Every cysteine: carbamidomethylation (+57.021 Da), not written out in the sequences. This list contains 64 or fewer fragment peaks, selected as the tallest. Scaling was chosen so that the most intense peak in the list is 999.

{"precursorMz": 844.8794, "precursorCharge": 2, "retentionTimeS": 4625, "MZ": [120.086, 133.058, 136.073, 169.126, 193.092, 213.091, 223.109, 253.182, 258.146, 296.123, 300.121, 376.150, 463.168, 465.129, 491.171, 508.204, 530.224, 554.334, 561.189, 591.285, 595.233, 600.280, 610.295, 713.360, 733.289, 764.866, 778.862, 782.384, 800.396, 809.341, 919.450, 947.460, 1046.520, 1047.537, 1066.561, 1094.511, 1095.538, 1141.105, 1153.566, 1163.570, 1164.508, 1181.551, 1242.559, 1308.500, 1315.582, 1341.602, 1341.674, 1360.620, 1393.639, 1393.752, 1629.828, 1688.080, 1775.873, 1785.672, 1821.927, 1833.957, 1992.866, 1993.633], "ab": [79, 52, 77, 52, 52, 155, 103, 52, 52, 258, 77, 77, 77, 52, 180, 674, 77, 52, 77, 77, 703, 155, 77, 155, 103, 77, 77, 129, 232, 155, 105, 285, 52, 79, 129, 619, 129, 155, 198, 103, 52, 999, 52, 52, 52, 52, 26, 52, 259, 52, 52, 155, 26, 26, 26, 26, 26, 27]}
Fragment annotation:
| m/z | ion |
|---|---|
| 296.12 | y(2) +YN |
| 508.20 | y(4) +PD |
| 595.23 | y(5) +S |
| 1360.62 | y(11) |
| 600.28 | b(5) |
| 713.36 | b(6) +I |
| 800.40 | b(7) +S |
| 947.46 | b(8) +F |
| 1094.51 | b(9) +F |
| 1181.55 | b(10) +S |
| 591.29 | b(10)^2+ |
| 1393.64 | b(12) +PD |
| 778.86 | b(13)^2+ +Y |
| 491.17 | y(4)-NH3 |
| 782.38 | b(7)-H2O |
| 1163.57 | b(10)-H2O |
| 1153.57 | a(10) |
| 300.12 | internal SPD |
| 376.15 | internal PDY |
| 136.07 | Y immonium |
Ranking:
#1 VNDRDISFFSPDYN [99%]
Molecular formula: C75H105N19O26 | Matched intensity: 67% | Cleavages seen: 9 of 13 | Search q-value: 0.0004 | Precursor neutral mass: 1687.744 Da | Peptide ends: one end was not made by the enzyme | Residues the ladder does not order: V1-D3, R4-D5, P11-D12

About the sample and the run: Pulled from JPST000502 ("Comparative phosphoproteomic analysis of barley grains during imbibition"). Sample conditions: organism: Hordeum vulgare; strain: Golden Promise; material: embryo; extract: phosphopeptide enrichment (HAMMOC, titania). The proteins underwent trypsin digestion. Instrument used: TripleTOF 5600.